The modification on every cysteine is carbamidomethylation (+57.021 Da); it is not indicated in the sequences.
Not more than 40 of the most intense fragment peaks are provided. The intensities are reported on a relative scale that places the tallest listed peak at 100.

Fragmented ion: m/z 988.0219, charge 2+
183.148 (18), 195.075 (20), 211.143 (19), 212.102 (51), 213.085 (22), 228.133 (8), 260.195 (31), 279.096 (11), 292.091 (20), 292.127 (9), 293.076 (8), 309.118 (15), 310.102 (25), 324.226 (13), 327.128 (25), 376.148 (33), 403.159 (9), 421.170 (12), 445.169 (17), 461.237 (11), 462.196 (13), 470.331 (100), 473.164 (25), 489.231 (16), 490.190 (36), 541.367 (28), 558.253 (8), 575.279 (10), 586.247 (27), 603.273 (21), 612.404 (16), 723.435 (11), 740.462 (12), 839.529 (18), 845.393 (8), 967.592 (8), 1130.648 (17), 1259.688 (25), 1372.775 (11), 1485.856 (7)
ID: NPDYLIEYQVQAAPILK
How sure: firm
Mods: none; Theoretical neutral mass: 1974.0462 Da; Precursor error: -8.6 ppm; Bond coverage: 13 of 16; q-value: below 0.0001; From protein: Geranylgeranylglyceryl phosphate synthase (Fjoh_1584, A5FJK8); Organism: Flavobacterium johnsoniae; Order not shown by the fragments: N1-P2, P14-I15, L16-K17
Fragment annotation: internal PI-CO 183.148; b2-NH3 195.075; internal PI 211.143; b2 212.102; internal PD 213.085; internal QV 228.133; y2 260.195; internal DY 279.096; internal YQ 292.127; b3-H2O 309.118; b3-NH3 310.102; internal PIL 324.226; b3 327.128; internal PDY 376.148; internal EYQ-H2O 403.159; internal EYQ 421.170; a4 462.196; y4 470.331; b4-NH3 473.164; internal PDYL 489.231; b4 490.190; y5 541.367; a5 575.279; b5-NH3 586.247; b5 603.273; y6 612.404; y7-NH3 723.435; y7 740.462; y8 839.529; b7 845.393; y9 967.592; y10 1130.648; y11 1259.688; y12 1372.775; y13 1485.856

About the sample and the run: The biological source of the sample is Flavobacterium johnsoniae UW101. Conditions of this sample: strain: UW101; material: soluble fraction; extract: SDS-PAGE gel bands, trypsin digest. The proteins underwent trypsin digestion. Source instrument: Orbitrap Fusion Lumos.